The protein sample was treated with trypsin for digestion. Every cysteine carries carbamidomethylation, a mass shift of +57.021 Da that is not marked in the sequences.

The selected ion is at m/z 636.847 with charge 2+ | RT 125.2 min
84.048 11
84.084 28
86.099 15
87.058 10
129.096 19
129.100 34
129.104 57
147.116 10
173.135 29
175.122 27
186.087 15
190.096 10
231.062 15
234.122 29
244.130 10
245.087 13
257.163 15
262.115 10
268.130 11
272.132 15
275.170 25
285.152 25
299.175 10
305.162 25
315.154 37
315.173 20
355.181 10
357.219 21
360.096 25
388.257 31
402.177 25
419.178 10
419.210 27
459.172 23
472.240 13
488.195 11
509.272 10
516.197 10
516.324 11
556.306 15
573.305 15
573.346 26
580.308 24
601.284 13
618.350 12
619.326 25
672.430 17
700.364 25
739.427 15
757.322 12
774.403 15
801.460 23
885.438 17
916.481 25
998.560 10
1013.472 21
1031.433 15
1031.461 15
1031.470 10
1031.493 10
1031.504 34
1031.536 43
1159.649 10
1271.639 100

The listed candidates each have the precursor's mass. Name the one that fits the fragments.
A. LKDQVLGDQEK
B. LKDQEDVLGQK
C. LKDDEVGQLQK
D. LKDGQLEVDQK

(C)

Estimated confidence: 99%
Peak identities: 84.048 (E-H2O immonium); 84.084 (K-NH3 immonium); 86.099 (L/I immonium); 129.104 (y(1)-H2O+); 147.116 (y(1)+); 257.163 (y(2)-H2O+); 275.170 (y(2)+); 299.175 (internal-GQL); 357.219 (b(3)+); 388.257 (y(3)+); 459.172 (internal-DDEV); 472.240 (b(4)+); 516.324 (y(4)+); 556.306 (y(5)-NH3+); 573.346 (y(5)+); 580.308 (y(10)++); 601.284 (b(5)+); 672.430 (y(6)+); 700.364 (b(6)+); 801.460 (y(7)+); 885.438 (b(8)+); 916.481 (y(8)+); 998.560 (b(9)+); 1013.472 (y(9)-H2O+); 1031.504 (y(9)+); 1159.649 (y(10)+)